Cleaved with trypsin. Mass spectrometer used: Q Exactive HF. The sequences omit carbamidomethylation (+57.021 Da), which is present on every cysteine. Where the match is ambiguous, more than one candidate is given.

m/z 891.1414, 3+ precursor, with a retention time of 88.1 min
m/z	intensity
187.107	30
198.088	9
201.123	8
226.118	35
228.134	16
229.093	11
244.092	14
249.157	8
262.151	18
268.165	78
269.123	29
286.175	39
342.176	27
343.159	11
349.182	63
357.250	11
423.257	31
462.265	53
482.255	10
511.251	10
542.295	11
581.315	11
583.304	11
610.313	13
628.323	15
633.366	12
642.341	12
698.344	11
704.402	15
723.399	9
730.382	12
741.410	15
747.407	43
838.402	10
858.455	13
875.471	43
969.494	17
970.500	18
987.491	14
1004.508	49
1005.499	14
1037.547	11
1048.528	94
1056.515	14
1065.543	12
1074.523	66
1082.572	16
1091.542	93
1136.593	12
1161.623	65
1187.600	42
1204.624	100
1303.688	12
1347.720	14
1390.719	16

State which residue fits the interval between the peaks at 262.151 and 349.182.
Here the gap is 87.031, a match for serine (S) with its residue mass of 87.032.

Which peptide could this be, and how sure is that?
VSVVDQINNLAQSVISEQNK(+43.01)LSSR (strong, 90%)

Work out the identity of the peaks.
y2 = 262.151 | y3 = 349.182 | y4 = 462.265 | y5 = 633.366 | y6 = 747.407 | y7 = 875.471 | y8 = 1004.508 | y9 = 1091.542 | y10 = 1204.624 | y11 = 1303.688 | y12 = 1390.719 | b2 = 187.107 | b3 = 286.175 | b6 = 628.323 | b7 = 741.410 | b9 = 969.494 | b10 = 1082.572 | y6-NH3 = 730.382 | y8-NH3 = 987.491 | y9-NH3 = 1074.523 | y10-NH3 = 1187.600 | b3-H2O = 268.165 | b5-H2O = 482.255 | b6-H2O = 610.313 | b7-H2O = 723.399 | b10-NH3 = 1065.543 | b11-NH3 = 1136.593 | IS internal = 201.123 | IN internal = 228.134 | NN internal = 229.093 | DQ internal = 244.092 | INN internal = 342.176 | VDQ internal = 343.159 | b9 13C = 970.500

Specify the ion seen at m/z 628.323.
The peak at m/z 628.323 is assigned to b6, which represents the first 6 residues (VSVVDQ), charge 1+.

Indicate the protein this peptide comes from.
Uncharacterized protein (DPMN_184286, A0A9D4DIW3), residues 182 to 205.